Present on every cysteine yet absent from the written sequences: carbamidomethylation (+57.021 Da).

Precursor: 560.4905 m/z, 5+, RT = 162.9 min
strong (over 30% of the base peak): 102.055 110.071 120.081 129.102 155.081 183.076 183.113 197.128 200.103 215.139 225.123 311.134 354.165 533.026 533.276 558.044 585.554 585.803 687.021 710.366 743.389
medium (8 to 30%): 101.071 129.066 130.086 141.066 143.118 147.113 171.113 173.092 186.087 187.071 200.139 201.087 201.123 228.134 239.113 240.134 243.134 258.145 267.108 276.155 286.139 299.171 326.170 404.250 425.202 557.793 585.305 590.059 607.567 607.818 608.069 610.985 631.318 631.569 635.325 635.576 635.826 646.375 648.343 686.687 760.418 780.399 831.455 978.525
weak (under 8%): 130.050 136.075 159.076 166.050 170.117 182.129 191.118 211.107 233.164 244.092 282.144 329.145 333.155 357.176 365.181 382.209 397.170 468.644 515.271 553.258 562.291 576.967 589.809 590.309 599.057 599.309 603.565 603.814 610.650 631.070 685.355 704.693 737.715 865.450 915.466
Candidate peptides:
#1 ELEAQVADLTHEKDQLFANLEKEK (99%)
Modified residues: none | Precursor error: +1.0 ppm | Explained intensity: 48% | Backbone bonds with an ion: 14 of 23 | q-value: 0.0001 | Organism: Brugia malayi | Order not shown by the fragments: E1-L2, E3-Q5, H11-L16, L20-E21
Fragment matches:
- 147.113: y1
- 276.155: y2
- 404.250: y3
- 646.375: y5
- 760.418: y6
- 831.455: y7
- 978.525: y8
- 576.967: y14(3+)
- 915.466: y15(2+)
- 610.650: y15(3+)
- 648.343: y16(3+)
- 686.687: y17(3+)
- 710.366: y18(3+)
- 743.389: y19(3+)
- 243.134: b2
- 129.102: y1-H2O
- 130.086: y1-NH3
- 258.145: y2-H2O
- 225.123: b2-H2O
- 354.165: b3-H2O
- 425.202: b4-H2O
- 553.258: b5-H2O
- 102.055: a1
- 215.139: a2
- 286.139: int. VAD
- 299.171: int. AQV
- 311.134: int. EAQ-H2O
- 329.145: int. EAQ
- 333.155: int. FAN
- 357.176: int. DQL
- 101.071: immonium Q
- 110.071: immonium H
- 120.081: immonium F
- 610.985: y15(3+) isotope
- 687.021: y17(3+) isotope

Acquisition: The biological source of the sample is Brugia malayi. Sample conditions: material: whole worms; time: adult male; treatment: PNGase F deglycosylation in 18O water; extract: total tryptic peptides (no enrichment). The digest was prepared with trypsin. Measured on Q Exactive.